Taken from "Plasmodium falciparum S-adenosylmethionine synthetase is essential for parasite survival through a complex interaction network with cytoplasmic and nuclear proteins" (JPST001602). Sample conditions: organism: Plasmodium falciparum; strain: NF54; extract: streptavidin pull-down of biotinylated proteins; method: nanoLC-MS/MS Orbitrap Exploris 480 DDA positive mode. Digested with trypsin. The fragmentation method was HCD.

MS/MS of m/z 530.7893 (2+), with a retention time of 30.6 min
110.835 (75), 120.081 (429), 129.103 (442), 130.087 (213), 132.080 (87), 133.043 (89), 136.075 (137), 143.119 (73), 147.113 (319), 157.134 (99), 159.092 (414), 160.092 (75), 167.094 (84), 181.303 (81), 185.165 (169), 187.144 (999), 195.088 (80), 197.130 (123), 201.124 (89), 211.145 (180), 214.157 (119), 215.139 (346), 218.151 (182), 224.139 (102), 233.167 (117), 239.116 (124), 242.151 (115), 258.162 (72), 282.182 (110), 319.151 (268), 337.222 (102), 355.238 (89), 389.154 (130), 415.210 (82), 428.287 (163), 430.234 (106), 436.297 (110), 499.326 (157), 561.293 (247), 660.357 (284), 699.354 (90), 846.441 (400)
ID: TLWVGDLEK [confident, 98%]
Elemental formula: C49H77N11O15; Monoisotopic mass: 1059.5601 Da; Matched intensity: 50%; Cleavages seen: 4 of 8; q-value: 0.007; Measured neutral mass: 1059.564 Da; Residues the ladder does not order: T1-L2, G5-E8
Peak assignments:
- 129.103: y1-H2O+
- 130.087: y1-NH3+
- 147.113: y1+
- 159.092: W immonium
- 187.144: a2+
- 197.130: b2-H2O+
- 215.139: b2+
- 415.210: y7-NH3++
- 561.293: y5+
- 660.357: y6+
- 846.441: y7+